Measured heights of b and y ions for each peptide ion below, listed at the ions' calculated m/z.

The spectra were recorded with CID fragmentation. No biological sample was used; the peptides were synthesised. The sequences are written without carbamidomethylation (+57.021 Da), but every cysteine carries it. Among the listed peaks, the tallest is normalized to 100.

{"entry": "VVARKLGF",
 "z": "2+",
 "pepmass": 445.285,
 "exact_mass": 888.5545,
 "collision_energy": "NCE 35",
 "mz": [395.750,554.377,691.425,166.086,362.745,667.461,334.234,346.216,223.108,199.144,724.483,426.282,790.493,310.698,464.287,620.388,336.192,213.645,270.181],
 "intensity": [100,95,42,25,21,15,11,10,9,8,6,5,4,3,3,3,2,1,1],
 "label": ["y7 2+","b5","y6","y1","b7 2+","b6","b6 2+","y6 2+","y2","b2","b7","b4","y7","y5 2+","y4","y5","y3","b4 2+","b3"]}

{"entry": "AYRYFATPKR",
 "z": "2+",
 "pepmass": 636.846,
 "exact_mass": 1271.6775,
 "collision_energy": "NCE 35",
 "mz": [1098.573,882.483,873.425,719.420,391.209,601.327,572.352,400.267,501.314,441.745,519.796,554.272,303.214,772.378,437.216,549.790,235.108,701.341,485.743,386.692,970.478],
 "intensity": [100,47,30,20,17,16,15,13,13,12,9,9,7,6,5,5,4,4,3,2,2],
 "label": ["b9","y7","b7","y6","b3","y9 2+","y5","y3","y4","y7 2+","y8 2+","b4","y2","b6","b7 2+","b9 2+","b2","b5","b8 2+","b6 2+","b8"]}

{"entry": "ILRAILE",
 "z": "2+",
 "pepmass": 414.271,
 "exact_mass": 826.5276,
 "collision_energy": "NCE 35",
 "mz": [680.482,567.398,261.145,148.060,601.367,340.745,227.175,383.277,357.729,454.314,714.451,284.202,374.229,445.266],
 "intensity": [100,65,46,40,24,13,9,7,5,5,5,2,2,2],
 "label": ["b6","b5","y2","y1","y5","b6 2+","b2","b3","y6 2+","b4","y6","b5 2+","y3","y4"]}

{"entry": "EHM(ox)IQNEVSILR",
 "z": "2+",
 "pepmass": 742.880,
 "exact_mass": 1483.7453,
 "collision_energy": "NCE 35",
 "mz": [958.532,1071.616,1218.651,488.319,830.473,587.388,678.359,716.430,288.203,414.144,609.829,655.287,997.441,267.109,401.287],
 "intensity": [100,100,100,83,83,50,50,50,33,33,33,33,33,17,17],
 "label": ["y8","y9","y10","y4","y7","y5","y11 2+","y6","y2","b3","y10 2+","b5","b8","b2","y3"]}